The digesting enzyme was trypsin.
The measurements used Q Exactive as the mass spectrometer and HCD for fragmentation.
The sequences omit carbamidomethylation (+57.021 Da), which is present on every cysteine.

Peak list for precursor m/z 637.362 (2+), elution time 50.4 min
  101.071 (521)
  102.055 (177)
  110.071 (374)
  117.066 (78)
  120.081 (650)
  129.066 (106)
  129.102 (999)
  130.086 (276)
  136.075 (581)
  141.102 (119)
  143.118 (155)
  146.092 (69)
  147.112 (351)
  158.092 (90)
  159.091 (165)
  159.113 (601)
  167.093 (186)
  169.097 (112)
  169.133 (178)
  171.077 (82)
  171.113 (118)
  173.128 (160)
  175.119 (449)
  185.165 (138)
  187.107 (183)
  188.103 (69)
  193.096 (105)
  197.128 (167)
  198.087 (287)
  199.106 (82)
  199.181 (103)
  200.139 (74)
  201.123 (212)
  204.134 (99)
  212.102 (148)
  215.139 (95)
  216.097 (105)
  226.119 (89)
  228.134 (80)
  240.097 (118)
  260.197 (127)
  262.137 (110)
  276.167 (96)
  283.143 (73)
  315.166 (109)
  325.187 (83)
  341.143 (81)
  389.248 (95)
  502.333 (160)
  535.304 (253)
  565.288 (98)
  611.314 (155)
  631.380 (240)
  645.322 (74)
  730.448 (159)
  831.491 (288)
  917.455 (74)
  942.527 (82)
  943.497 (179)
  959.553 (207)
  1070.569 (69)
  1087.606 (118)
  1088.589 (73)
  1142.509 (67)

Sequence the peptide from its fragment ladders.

Charge 2+ and m/z 637.362 put the neutral mass of the precursor at 1272.709 Da.

Series: y; read from: C-terminus; start: water plus a proton (19.018):
y1 175.119: +156.101 = R
y2 276.167: +101.048 = T
y3 389.248: +113.081 = L/I
y4 502.333: +113.085 = L/I
y5 631.380: +129.047 = E
y6 730.448: +99.068 = V
y7 831.491: +101.043 = T
y8 959.553: +128.062 = Q
y9 1087.606: +128.053 = Q
Final y -> MH+: 186.11 = a gap, perhaps S + V

b ions in order from the N-terminus, measured from a proton (1.007):
b2 187.107: +186.100 = a gap, perhaps S + V
b3 315.166: +128.059 = Q

These steps get as far as <gap 186.100>QQTVELLTR, leaving the gaps open. L is written for L/I.

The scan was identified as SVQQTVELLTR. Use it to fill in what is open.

The gap of 186.100 is SV, calculated 186.100.
The peptide's calculated mass is 1272.704 Da.

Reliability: firm
Peak annotations:
101.071 imm. Q
102.055 imm. E
158.092 y1-NH3
159.113 a2
169.097 b2-H2O
175.119 y1
187.107 b2
276.167 y2
315.166 b3
389.248 y3
502.333 y4
535.304 y9-H2O++
631.380 y5
730.448 y6
831.491 y7
942.527 y8-NH3
959.553 y8
1070.569 y9-NH3
1087.606 y9